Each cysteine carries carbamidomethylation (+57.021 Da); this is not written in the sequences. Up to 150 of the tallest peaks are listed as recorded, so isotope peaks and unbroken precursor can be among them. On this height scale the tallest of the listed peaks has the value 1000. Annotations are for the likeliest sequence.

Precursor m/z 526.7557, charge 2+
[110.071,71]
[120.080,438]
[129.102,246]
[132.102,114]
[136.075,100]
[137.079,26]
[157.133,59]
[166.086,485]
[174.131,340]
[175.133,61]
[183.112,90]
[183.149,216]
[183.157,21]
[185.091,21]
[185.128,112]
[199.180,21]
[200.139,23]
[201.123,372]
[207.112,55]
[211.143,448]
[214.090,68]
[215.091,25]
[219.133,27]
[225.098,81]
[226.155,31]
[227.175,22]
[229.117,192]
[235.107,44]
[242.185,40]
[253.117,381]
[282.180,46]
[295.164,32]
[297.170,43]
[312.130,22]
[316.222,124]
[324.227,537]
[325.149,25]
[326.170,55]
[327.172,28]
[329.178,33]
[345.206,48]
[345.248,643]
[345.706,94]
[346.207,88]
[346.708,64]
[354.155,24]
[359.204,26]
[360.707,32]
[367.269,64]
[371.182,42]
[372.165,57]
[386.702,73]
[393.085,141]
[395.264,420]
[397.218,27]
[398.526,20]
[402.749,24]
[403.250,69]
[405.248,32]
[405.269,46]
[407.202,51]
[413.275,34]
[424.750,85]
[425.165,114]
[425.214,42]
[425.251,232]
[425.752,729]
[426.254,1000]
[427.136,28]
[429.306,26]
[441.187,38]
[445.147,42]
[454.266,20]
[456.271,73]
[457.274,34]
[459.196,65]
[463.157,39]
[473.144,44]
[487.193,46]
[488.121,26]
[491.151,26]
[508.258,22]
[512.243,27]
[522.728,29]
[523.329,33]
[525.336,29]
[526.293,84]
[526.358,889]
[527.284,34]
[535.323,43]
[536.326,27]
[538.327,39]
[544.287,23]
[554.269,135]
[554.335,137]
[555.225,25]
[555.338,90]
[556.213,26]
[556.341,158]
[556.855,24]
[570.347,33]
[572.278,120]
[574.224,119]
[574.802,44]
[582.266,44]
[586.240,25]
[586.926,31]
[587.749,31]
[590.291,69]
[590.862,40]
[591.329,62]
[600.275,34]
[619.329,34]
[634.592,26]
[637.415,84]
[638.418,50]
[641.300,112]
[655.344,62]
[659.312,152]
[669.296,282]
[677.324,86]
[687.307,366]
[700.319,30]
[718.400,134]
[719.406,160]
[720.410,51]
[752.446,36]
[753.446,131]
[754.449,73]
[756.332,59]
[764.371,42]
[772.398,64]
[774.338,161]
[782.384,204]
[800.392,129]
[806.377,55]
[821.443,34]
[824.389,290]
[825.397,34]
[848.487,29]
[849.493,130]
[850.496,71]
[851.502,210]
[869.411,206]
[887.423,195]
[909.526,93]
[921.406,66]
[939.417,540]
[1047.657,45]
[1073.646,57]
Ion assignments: 110.071 = imm. H; 120.080 = imm. F; 166.086 = y1; 201.123 = a2; 229.117 = b2; 235.107 = y2-H2O; 253.117 = y2; 312.130 = int. SHS; 354.155 = int. FSH-H2O; 372.165 = int. FSH; 425.214 = int. SHSL; 459.196 = int. FSHS; 487.193 = int. DFSH; 572.278 = y5-H2O; 582.266 = b5-H2O; 590.291 = y5; 600.275 = b5; 659.312 = y6-H2O; 669.296 = b6-H2O; 677.324 = y6; 687.307 = b6; 772.398 = a7; 782.384 = b7-H2O; 800.392 = b7; 806.377 = y7-H2O; 824.389 = y7; 825.397 = y7+i; 869.411 = b8-H2O; 887.423 = b8; 921.406 = y8-H2O; 939.417 = y8
Assignment: LDFSHSLSF, very high
Modifications: none
Share of listed intensity explained: 30%
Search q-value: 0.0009
Protein match: Transcription factor EB (TFEB, P19484)
Protein positions: 394-402

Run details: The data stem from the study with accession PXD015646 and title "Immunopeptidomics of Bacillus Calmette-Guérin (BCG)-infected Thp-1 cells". Data were acquired on peptides that had not been treated with a protease. MS/MS acquired on Orbitrap Fusion Lumos.